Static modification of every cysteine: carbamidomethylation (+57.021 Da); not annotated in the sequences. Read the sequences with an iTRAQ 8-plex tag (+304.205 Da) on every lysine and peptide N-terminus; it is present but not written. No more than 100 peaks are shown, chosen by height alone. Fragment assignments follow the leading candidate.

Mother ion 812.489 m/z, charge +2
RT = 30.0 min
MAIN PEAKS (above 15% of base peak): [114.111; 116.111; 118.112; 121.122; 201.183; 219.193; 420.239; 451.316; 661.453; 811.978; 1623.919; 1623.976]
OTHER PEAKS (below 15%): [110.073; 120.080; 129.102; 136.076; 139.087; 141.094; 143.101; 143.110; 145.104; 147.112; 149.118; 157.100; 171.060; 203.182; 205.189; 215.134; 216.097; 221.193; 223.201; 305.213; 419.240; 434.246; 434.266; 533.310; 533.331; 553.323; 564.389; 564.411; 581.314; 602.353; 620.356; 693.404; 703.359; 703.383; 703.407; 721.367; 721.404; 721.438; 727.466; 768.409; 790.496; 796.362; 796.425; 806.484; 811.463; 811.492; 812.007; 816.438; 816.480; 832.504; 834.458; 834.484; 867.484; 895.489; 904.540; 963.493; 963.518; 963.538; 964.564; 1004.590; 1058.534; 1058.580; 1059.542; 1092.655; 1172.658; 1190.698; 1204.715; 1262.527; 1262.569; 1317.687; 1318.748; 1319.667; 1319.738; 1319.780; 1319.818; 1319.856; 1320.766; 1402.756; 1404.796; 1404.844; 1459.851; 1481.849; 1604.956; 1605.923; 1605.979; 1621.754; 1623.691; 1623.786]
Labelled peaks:
y1+ +K: 451.316
y2+ +L: 564.411
y3+ +P: 661.453
y4+ +E: 790.496
b1+ +D: 420.239
b2+ +L: 533.331
b3+ +S: 620.356
b4+ +T: 721.404
b5+ +I: 834.484
b6+ +E: 963.538
b3-H2O+: 602.353
b4-H2O+: 703.383
b5-H2O+: 816.480
a4+: 693.404
precursor+: 1623.976
intact tag: 305.213
reporter: 114.111
reporter: 116.111
reporter: 118.112
reporter: 121.122
Interpretation: DLSTIEPLK
Match probability: 0.50
Could also be: DISTLEPLK, probability 0.50
Observed mass: 1622.963 Da

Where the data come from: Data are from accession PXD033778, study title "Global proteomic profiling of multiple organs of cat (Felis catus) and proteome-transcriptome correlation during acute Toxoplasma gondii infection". The sample was sourced from Felis catus. Sample conditions: time: 7 days post-infection. Digestion protease: trypsin. Spectra from TripleTOF 5600.